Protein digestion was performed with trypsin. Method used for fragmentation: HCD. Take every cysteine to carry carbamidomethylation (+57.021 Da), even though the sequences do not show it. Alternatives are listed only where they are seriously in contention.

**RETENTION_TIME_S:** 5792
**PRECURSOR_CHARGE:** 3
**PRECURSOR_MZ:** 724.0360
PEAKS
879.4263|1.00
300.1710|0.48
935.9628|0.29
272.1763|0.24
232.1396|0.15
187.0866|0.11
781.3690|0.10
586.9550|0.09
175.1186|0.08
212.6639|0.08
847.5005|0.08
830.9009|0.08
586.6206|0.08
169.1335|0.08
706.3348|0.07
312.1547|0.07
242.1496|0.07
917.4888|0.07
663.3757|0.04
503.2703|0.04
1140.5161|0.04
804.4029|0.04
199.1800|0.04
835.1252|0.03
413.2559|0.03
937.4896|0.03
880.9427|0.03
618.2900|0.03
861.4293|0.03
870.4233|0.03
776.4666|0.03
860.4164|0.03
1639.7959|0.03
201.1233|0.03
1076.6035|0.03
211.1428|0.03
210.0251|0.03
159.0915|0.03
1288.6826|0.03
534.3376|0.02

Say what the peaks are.
y1 at 175.1186; y2 at 232.1396; y4 at 503.2703; y5 at 618.2900; y7 at 860.4164; y13^2 at 781.3690; y14^2 at 830.9009; y15^2 at 879.4263; y15^3 at 586.6206; y16^2 at 935.9628; b2 at 300.1710; b3 at 413.2559; y15-H2O^2 at 870.4233; a2 at 272.1763; int. LP at 211.1428; int. PVN[+0.9840] at 312.1547; imm(W) at 159.0915; y15^3+i at 586.9550

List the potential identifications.
LWLPVN[+0.9840]LTWADLEDRDGR (prob. 0.99)